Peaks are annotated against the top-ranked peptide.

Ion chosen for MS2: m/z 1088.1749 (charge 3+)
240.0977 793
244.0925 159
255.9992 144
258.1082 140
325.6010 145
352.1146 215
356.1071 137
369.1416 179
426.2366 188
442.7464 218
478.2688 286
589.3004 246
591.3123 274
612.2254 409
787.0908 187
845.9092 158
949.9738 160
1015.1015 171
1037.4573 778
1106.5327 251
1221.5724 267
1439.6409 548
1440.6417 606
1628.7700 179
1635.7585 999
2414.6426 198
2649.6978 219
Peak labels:
478.2688  y4
1106.5327  y9
1221.5724  y10 +D
1439.6409  y12 +SM
1635.7585  y14 +PV
240.0977  b2 +[Gln->pyro-Glu]-QQ
369.1416  b3 +E
612.2254  b5 +QD
1037.4573  b9
589.3004  y5-H2O
352.1146  b3-NH3
244.0925  QD internal
258.1082  QE internal
426.2366  PTNL internal
1440.6417  y12 isotope
Proposed peptide: [Gln->pyro-Glu]-QQEQDPTNLYISNLPVSMDEQELESMLK - good, 90%
Chemical formula: C139H220N34O52S2 | Theoretical neutral mass: 3261.5057 Da | Precursor error: -0.9 ppm | Share of listed intensity explained: 73% | Protein match: RNA binding motif, single stranded interacting protein 2a (LOC127371440, A0A8C4ERT1) | Residues: 131-158 | Observed mass: 3261.503 Da | Stretches of unproven order: Q1-Q2, Q4-D5, P6-L9, Y10-L14, P15-V16, S17-M18, E20-E24, S25-K28

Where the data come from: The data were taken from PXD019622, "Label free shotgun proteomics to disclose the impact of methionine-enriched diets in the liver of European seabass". Sample species: Dicentrarchus labrax. The sample: material: liver; time: 85 days of feeding. Digested with trypsin. The data come from Q Exactive.